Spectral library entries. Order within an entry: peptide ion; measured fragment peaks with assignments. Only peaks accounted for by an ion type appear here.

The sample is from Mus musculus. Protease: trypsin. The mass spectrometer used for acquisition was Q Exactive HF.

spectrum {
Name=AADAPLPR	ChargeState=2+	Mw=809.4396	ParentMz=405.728
Ion m/z|I|assignment
70.066|0.27|imm P
86.097|1.00|imm L/I
115.087|0.39|a2
143.082|0.32|b2
175.119|0.21|y1
241.658|0.17|y4^2+
255.145|0.13|y2-NH3
258.108|0.43|b3
272.171|0.14|y2
482.307|0.62|y4
553.350|0.17|y5
668.374|0.22|y6
}
Est. probability: 0.99